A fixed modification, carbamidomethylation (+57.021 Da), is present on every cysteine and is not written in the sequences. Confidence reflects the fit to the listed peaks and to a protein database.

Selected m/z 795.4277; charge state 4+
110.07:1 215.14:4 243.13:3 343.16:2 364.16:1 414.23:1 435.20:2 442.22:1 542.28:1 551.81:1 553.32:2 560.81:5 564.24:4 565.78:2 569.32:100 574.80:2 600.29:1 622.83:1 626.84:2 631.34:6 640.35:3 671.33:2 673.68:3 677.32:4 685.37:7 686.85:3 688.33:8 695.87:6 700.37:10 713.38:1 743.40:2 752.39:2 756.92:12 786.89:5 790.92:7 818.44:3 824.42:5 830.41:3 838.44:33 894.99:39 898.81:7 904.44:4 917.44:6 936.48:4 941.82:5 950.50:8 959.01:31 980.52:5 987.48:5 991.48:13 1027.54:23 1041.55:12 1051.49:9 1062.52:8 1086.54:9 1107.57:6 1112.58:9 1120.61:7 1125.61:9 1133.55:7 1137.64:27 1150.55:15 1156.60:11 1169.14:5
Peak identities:
| m/z | ion |
|---|---|
| 1137.64 | y10 |
| 569.32 | y10++ |
| 626.84 | y11++ +D |
| 700.37 | y12++ +F |
| 756.92 | y13++ +I |
| 838.44 | y14++ +Y |
| 894.99 | y15++ +L |
| 959.01 | y16++ +Q |
| 1027.54 | y17++ +H |
| 685.37 | y17+++ |
| 1169.14 | y20++ +LAV |
| 898.81 | y23+++ +DKN |
| 941.82 | y24+++ +E |
| 243.13 | b2 +EL |
| 1125.61 | b10 |
| 695.87 | b12++ +HQ |
| 553.32 | y5-NH3 |
| 1120.61 | y10-NH3 |
| 560.81 | y10-NH3++ |
| 950.50 | y16-NH3++ |
| 622.83 | b11-H2O++ |
| 686.85 | b12-H2O++ |
| 743.40 | b13-H2O++ |
| 215.14 | a2 |
| 790.92 | precursor-H2O++++ |
| 414.23 | int TQLA |
| 110.07 | imm H |
Candidate: ELLEDKNLAVHQLYIFDPQTQLAARPR
Posterior probability: 0.99
Formula: C143H228N40O42
Intensity explained: 66%
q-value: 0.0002
Precursor neutral mass: 3177.682 Da
Residues whose order the peaks leave open: E1-L2, D5-N7, L8-V10, P18-R27

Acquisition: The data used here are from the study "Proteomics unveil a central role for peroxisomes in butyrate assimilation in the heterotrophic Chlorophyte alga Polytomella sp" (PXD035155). Material from Polytomella sp. SAG 198.80 was analysed. Sample details: strain: SAG 198.80; material: cells; medium: HAP medium with acetate (1 gC/L); time: exponential growth phase. Digest: trypsin. Data acquired on Q Exactive HF.